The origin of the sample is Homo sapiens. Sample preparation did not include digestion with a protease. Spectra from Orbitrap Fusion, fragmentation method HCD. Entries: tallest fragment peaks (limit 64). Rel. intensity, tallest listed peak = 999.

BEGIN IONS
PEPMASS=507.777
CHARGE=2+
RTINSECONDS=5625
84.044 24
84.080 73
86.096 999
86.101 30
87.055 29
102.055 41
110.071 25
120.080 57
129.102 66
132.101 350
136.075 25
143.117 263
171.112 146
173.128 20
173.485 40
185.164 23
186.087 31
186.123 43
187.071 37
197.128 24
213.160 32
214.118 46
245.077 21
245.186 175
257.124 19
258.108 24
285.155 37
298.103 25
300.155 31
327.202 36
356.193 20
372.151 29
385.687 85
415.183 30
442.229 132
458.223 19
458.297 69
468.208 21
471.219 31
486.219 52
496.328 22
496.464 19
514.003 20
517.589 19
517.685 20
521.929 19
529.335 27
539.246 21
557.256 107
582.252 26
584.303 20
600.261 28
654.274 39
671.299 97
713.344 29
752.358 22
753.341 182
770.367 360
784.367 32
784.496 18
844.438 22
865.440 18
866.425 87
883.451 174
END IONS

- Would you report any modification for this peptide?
  Negative.

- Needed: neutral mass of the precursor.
  The neutral mass is 1013.539 Da, from (m/z − 1.00728) × 2.

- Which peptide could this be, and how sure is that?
  #1 GLEDAANVLL - 99%

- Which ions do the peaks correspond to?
  84.044,Imm-E-H2O
86.096,Imm-L/I
87.055,Imm-N
102.055,Imm-E
132.101,y1
143.117,a2
171.112,b2
185.164,internal VL-CO
186.087,internal AN
186.123,internal NV-CO
187.071,internal DA
213.160,internal VL
214.118,internal NV
245.077,internal ED
245.186,y2
257.124,internal AAN
258.108,internal DAA
285.155,internal ANV
300.155,b3
327.202,internal NVL
356.193,internal AANV
372.151,internal DAAN
415.183,b4
458.223,a5
458.297,y4
468.208,b5-H2O
486.219,b5
529.335,y5
539.246,b6-H2O
557.256,b6
654.274,b7-NH3
671.299,b7
752.358,b8-H2O
753.341,b8-NH3
770.367,b8
844.438,y8
865.440,b9-H2O
866.425,b9-NH3
883.451,b9